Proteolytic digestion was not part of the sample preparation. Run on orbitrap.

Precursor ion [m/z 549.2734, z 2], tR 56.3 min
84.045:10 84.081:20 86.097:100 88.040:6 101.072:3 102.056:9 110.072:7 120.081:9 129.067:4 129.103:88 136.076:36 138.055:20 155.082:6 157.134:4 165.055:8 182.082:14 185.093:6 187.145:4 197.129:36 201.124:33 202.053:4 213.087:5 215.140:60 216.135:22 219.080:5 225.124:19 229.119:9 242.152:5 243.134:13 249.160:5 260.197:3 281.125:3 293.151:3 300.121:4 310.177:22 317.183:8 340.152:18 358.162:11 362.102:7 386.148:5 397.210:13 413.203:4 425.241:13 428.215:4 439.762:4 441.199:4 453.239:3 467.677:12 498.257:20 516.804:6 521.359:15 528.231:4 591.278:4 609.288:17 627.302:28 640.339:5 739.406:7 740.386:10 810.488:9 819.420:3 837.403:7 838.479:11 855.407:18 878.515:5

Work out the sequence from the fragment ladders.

For precursor m/z 549.2734 and charge 2+: neutral mass 1096.532 Da.

y-ion series, C-terminus onward, starting at 19.018 (water plus a proton):
y1 182.082: +163.064 = Y
y2 310.177: +128.095 = K
y3 397.210: +87.033 = S
y4 498.257: +101.047 = T
y5 627.302: +129.045 = E
y6 740.386: +113.084 = L/I
y7 855.407: +115.021 = D
Going from the last y ion to the whole peptide (MH+): 242.13 = a gap that could be E + L/I, or K + N

Start at 1.007 (a proton) and follow the b series from the N-terminus:
b2 243.134: +242.127 = a gap that could be E + L/I, or K + N
b3 358.162: +115.028 = D

Sequence with mass gaps: (242.127 Da)DLETSKY. Each L may be isoleucine.

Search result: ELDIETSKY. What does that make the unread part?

EL weighs 242.127, for the gap of 242.127.
The whole peptide comes to 1096.529 Da, against 1096.532 measured.

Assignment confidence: firm, 99%
Peak labels:
- y1, 182.08
- y2, 310.18
- y3, 397.21
- y4, 498.26
- y5, 627.30
- y6, 740.39
- y7, 855.41
- b2, 243.13
- b3, 358.16
- y2-NH3, 293.15
- y5-H2O, 609.29
- y7-H2O, 837.40
- b2-H2O, 225.12
- b3-H2O, 340.15
- b4-H2O, 453.24
- a1, 102.06
- a2, 215.14
- internal LD-CO, 201.12
- internal SK, 216.14
- internal LD, 229.12
- internal TSK, 317.18
- imm(E-H2O), 84.05
- imm(K-NH3), 84.08
- imm(L/I), 86.10
- imm(D), 88.04
- imm(Y), 136.08